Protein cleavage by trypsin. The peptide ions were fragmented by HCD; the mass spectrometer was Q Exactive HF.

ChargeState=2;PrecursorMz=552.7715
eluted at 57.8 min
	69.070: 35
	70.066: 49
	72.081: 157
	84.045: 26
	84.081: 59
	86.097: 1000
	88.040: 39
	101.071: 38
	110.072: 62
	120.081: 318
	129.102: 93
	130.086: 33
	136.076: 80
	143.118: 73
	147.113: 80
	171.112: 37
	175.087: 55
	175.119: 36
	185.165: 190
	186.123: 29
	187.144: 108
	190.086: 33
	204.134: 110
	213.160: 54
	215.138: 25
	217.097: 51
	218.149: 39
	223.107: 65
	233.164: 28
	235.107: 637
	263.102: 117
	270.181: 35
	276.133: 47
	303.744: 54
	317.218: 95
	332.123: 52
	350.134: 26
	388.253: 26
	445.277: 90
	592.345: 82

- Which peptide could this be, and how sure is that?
  * DFSYFGALGK (99%)

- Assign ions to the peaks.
  m/z 86.10: imm. L/I
m/z 235.11: a2
m/z 120.08: imm. F
m/z 263.10: b2
m/z 204.13: y2
m/z 317.22: y3
m/z 129.10: y1-H2O
m/z 445.28: y5
m/z 592.35: y6
m/z 136.08: imm. Y
m/z 147.11: y1
m/z 143.12: int. LG-CO
m/z 84.08: imm. K-NH3
m/z 332.12: b3-H2O
m/z 276.13: int. FGA
m/z 88.04: a1
m/z 171.11: int. LG
m/z 130.09: y1-NH3
m/z 186.12: y2-H2O
m/z 350.13: b3
m/z 388.25: y4

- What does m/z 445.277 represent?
  The m/z 445.277 peak is y5, meaning the last 5 residues (GALGK), charge 1+.